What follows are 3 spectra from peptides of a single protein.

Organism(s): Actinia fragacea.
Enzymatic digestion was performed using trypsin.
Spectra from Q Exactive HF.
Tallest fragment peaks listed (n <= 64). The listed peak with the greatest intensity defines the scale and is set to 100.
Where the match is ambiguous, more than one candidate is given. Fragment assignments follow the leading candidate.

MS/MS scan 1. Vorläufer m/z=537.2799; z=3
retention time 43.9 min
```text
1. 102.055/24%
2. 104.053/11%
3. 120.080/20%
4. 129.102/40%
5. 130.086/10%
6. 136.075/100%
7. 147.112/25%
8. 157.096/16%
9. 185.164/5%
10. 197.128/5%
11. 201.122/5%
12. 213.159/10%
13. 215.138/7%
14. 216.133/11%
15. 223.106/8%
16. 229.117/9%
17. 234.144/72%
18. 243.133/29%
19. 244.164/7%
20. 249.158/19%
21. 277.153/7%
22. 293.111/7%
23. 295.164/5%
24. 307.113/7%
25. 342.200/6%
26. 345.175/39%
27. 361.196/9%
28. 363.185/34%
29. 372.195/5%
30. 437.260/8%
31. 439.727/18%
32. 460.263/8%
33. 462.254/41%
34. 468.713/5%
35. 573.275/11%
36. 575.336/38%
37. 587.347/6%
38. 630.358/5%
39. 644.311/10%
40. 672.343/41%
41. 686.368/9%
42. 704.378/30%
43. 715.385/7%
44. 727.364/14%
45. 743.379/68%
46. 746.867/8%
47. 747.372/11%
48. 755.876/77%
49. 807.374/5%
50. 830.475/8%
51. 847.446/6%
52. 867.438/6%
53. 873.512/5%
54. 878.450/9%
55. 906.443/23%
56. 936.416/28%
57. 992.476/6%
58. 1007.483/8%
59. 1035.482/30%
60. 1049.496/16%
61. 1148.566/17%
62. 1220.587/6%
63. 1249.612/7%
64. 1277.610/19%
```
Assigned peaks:
- 147.112: y1 +K
- 234.144: y2 +S
- 363.185: y3 +E
- 462.254: y4 +V
- 575.336: y5 +I
- 704.378: y6 +E
- 867.438: y7 +Y
- 727.364: y12²⁺
- 755.876: y13²⁺ +G
- 157.096: b2 +VG
- 460.263: b4 +FR
- 672.343: b6 +PD
- 743.379: b7 +A
- 372.195: b7²⁺
- 906.443: b8 +Y
- 1035.482: b9 +E
- 1148.566: b10 +I
- 130.086: y1-NH3
- 216.133: y2-H2O
- 345.175: y3-H2O
- 686.368: y6-H2O
- 746.867: y13-H2O²⁺
- 129.102: a2
- 715.385: a7
- 878.450: a8
- 1007.483: a9
- 185.164: internal IV-CO
- 201.122: internal VE-CO
- 213.159: internal IV
- 215.138: internal EI-CO
- 229.117: internal VE
- 243.133: internal EI
- 293.111: internal YE
- 342.200: internal EIV
- 361.196: internal GFR
- 102.055: imm E
- 120.080: imm F
- 136.075: imm Y
- 747.372: y13-H2O²⁺ isotope
Assignment: VGFRPDAYEIVESK
Estimated confidence: 99%

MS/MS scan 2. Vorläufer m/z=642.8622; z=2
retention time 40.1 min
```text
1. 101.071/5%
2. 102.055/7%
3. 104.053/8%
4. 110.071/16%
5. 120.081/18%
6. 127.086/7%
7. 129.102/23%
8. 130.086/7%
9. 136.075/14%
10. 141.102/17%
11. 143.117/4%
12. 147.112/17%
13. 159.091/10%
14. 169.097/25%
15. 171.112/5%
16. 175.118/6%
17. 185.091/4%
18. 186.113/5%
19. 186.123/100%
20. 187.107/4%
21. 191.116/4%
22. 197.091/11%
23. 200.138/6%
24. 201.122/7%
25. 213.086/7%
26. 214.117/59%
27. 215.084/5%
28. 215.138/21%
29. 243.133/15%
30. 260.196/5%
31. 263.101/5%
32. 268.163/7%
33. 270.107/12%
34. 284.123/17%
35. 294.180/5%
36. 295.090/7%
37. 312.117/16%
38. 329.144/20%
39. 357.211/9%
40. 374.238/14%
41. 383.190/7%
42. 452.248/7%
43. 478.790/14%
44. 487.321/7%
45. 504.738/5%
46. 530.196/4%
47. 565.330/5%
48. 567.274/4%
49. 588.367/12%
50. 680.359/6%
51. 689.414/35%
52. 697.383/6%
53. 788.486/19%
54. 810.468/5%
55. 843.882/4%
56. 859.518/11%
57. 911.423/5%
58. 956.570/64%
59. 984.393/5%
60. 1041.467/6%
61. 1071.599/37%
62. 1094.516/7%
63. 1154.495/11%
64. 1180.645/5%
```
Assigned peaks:
- 147.112: y1 +K
- 260.196: y2 +I
- 374.238: y3 +N
- 487.321: y4 +I
- 588.367: y5 +T
- 689.414: y6 +T
- 788.486: y7 +V
- 859.518: y8 +A
- 956.570: y9 +P
- 478.790: y9²⁺
- 1071.599: y10 +D
- 214.117: b2 +NV
- 329.144: b3 +D
- 129.102: y1-H2O
- 130.086: y1-NH3
- 357.211: y3-NH3
- 197.091: b2-NH3
- 312.117: b3-NH3
- 186.123: a2
- 141.102: internal PA-CO
- 143.117: internal AV-CO
- 169.097: internal PA
- 171.112: internal AV
- 185.091: internal DP-CO
- 201.122: internal VT
- 213.086: internal DP
- 215.138: internal TI
- 268.163: internal PAV
- 284.123: internal DPA
- 383.190: internal VDPA
Assignment: NVDPAVTTINIK
Estimated confidence: 99%

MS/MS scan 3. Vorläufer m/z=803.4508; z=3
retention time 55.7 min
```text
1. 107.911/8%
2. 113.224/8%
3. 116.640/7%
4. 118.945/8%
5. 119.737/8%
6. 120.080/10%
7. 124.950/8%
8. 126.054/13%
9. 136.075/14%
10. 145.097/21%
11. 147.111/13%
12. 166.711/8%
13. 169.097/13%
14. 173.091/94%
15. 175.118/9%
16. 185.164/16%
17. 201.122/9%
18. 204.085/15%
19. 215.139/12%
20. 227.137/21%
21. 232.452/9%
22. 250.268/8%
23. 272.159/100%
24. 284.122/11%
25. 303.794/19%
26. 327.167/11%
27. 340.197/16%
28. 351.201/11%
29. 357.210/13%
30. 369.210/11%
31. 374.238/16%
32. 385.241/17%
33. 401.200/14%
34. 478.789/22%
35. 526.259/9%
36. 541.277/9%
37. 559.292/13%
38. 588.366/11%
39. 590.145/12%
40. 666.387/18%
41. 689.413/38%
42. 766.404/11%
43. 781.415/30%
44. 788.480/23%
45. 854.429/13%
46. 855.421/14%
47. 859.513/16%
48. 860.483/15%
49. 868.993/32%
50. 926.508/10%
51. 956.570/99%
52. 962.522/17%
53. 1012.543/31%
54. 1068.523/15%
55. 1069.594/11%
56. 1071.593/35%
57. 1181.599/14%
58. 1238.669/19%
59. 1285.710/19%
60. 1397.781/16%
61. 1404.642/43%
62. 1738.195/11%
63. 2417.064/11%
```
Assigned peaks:
- 147.111: y1 +K
- 374.238: y3 +NI
- 588.366: y5 +TI
- 689.413: y6 +T
- 788.480: y7 +V
- 859.513: y8 +A
- 956.570: y9 +P
- 478.789: y9²⁺
- 1071.593: y10 +D
- 1397.781: y13 +LNV
- 868.993: y16²⁺ +PNK
- 926.508: y17²⁺ +D
- 1012.543: y19²⁺ +TA
- 173.091: b2 +TA
- 272.159: b3 +V
- 385.241: b4 +I
- 1238.669: b12
- 357.210: y3-NH3
- 860.483: y16-NH3²⁺
- 766.404: b15-H2O²⁺
- 145.097: a2
- 169.097: internal PA
- 201.122: internal VT
- 215.139: internal IT
- 284.122: internal ADP
- 340.197: internal PNK
- 369.210: internal PAVT
- 401.200: internal ITAD
- 666.387: internal PNKLNV
Assignment: TAVITADPNKLNVDPAVTTINIK
Estimated confidence: 99%

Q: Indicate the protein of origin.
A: Uncharacterized protein LOC116303960 (LOC116303960, A0A6P8IT64, Actinia tenebrosa).